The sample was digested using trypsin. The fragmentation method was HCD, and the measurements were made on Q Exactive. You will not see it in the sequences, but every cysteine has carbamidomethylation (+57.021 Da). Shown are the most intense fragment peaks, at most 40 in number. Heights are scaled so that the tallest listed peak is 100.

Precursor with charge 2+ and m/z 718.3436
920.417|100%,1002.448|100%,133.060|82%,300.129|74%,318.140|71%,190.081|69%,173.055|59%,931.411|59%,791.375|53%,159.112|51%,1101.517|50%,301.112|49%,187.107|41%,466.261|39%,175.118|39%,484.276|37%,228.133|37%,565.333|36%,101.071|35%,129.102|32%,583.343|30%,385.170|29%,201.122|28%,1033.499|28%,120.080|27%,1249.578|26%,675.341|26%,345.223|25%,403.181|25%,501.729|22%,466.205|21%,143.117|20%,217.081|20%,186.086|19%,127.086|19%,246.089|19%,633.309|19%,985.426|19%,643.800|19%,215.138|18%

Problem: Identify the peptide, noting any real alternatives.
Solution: SVDTIEASWNTGR
Reliability: high, 99%

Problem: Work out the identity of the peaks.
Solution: 159.11 a2+, 175.12 y1+, 187.11 b2+, 385.17 b4-H2O+, 403.18 b4+, 633.31 y5+, 791.38 y7+, 920.42 y8+, 1033.50 y9+, 1249.58 y11+

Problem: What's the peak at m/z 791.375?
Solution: m/z 791.375 is due to y7+, that is, the last 7 residues (ASWNTGR), charge 1+.